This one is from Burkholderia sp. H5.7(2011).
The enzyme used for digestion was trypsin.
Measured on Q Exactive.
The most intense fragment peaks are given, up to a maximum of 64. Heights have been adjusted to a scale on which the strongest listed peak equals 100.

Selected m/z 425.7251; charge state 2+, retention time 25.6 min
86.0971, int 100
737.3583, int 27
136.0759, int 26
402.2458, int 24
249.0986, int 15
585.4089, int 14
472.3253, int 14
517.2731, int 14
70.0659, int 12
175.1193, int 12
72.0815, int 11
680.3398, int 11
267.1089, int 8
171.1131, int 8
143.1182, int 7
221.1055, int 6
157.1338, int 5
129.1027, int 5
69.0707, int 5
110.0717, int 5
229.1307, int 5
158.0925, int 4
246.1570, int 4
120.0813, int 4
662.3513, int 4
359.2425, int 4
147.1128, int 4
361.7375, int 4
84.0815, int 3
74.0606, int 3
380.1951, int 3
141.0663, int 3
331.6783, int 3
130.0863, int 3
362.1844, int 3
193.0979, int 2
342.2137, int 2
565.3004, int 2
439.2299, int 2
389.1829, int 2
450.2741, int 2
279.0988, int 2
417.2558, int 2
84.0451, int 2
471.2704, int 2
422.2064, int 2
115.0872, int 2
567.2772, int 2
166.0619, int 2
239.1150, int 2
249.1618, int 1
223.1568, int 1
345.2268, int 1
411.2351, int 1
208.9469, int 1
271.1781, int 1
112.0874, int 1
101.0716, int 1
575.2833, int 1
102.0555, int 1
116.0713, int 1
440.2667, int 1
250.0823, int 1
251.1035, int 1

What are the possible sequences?
IGYDGVAR
Assignment confidence: confident
Lower-ranked matches: -

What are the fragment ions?
immonium L/I = 86.0971, y7 = 737.3583, immonium Y = 136.0759, y4 = 402.2458, y5 = 517.2731, y1 = 175.1193, immonium V = 72.0815, y6 = 680.3398, b2 = 171.1131, a2 = 143.1182, y2-NH3 = 229.1307, y1-NH3 = 158.0925, y2 = 246.1570, internal-YD = 279.0988, y3 = 345.2268, immonium R-NH3 = 112.0874, internal-YD-CO = 251.1035

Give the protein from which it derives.
DUF4438 domain-containing protein (WT26_13305, A0A1B4PSG3, Burkholderia cepacia), residues 43 to 50 (shared; other genes: 12).